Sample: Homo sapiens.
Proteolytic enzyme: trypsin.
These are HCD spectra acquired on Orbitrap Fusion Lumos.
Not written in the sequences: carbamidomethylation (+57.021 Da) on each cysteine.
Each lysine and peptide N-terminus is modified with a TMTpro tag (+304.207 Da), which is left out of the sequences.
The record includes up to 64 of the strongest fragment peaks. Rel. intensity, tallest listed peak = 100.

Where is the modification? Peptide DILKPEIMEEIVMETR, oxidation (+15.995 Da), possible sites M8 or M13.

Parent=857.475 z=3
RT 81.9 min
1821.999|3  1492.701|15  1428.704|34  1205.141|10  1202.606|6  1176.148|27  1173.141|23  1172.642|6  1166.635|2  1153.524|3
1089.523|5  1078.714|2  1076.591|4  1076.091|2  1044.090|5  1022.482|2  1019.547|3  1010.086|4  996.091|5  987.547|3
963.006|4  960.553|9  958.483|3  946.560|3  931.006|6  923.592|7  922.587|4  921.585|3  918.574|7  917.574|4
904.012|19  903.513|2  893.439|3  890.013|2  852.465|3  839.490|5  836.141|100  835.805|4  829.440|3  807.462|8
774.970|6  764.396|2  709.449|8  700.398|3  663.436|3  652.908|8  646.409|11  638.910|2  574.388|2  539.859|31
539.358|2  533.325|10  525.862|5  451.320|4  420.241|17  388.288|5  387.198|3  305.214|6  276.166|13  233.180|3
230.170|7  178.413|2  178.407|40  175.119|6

Placement on M13 fits b8^2 at 774.970, b10^2 at 904.012 and b11^2 at 960.553; placement on M8 does not. The site turns out to be M13: DILKPEIMEEIVM(ox)ETR.

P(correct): 0.99
Labelled peaks: 836.141 is prec-CH4SO^3 | 1428.704 is y12-CH4SO | 539.859 is b4^2 | 904.012 is b10^2 | 420.241 is b1 | 1492.701 is y12 | 276.166 is y2 | 646.409 is b3 | 533.325 is b2 | 960.553 is b11^2 | 709.449 is b7^2 | 652.908 is b6^2 | 1202.606 is y10-CH4SO | 175.119 is y1 | 774.970 is b8^2 | 931.006 is y13-CH4SO^2 | 305.214 is cleaved tag | 1044.090 is y15-CH4SO^2 | 839.490 is b9^2 | 1089.523 is y9-CH4SO | 1010.086 is b12^2 | 1076.591 is y15^2 iso1 | 963.006 is y13^2 | 1153.524 is y9 | 987.547 is y14-CH4SO^2 | 829.440 is y7-CH4SO | 958.483 is y8-CH4SO | 700.398 is y6-CH4SO | 1019.547 is y14^2 | 893.439 is y7 | 387.198 is y3-H2O | 1022.482 is y8 | 764.396 is y6 | 1076.091 is y15^2 | 1078.714 is b4